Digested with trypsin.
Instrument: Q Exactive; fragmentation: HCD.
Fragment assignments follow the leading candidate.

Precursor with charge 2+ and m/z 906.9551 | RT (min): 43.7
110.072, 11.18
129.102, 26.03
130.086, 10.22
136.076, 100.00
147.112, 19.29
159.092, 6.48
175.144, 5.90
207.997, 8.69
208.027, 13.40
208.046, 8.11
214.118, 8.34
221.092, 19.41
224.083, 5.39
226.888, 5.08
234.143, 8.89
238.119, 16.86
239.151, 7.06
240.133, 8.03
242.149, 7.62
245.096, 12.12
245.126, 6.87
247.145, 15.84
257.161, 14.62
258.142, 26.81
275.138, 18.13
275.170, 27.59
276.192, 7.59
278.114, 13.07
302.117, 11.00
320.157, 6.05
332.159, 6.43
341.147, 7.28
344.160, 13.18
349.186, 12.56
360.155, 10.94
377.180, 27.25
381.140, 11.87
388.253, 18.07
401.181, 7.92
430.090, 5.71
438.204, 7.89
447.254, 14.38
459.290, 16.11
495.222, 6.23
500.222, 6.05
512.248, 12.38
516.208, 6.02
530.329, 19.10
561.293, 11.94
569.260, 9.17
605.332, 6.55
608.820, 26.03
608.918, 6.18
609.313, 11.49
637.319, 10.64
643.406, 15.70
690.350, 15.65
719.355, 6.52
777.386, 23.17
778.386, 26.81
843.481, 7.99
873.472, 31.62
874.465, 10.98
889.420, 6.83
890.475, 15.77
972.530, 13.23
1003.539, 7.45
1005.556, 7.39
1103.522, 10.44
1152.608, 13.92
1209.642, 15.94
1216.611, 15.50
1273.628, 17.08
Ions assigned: y1 +K at 147.11, y2 +Q at 275.17, y3 +I at 388.25, y4 +A at 459.29, y5 +A at 530.33, y6 +I at 643.41, y8 +DD at 873.47, y9 +V at 972.53, y11 +PM(ox) at 1216.61, y11²⁺ at 608.82, y12 +G at 1273.63, y12²⁺ at 637.32, b3 +GVY at 320.16, b4 +G at 377.18, y1-NH3 at 130.09, y2-H2O at 257.16, y2-NH3 at 258.14, y12-CH4SO at 1209.64, a2 at 129.10, a4 at 349.19, internal YG at 221.09, internal IQ at 242.15, internal PM(ox) at 245.10, internal GYG at 278.11, internal GPM(ox) at 302.12, internal PM(ox)V at 344.16, internal GPM(ox)V at 401.18, imm. Y at 136.08
ID: GVYGYGPM(ox)VDDIAAIQK
Confidence: 90%
Close rivals: none close
Mods: oxidation on M8 | Cleavages seen: 12 of 16 | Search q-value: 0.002 | Observed mass: 1811.896 Da | Residues the ladder does not order: G1-Y3, P7-M8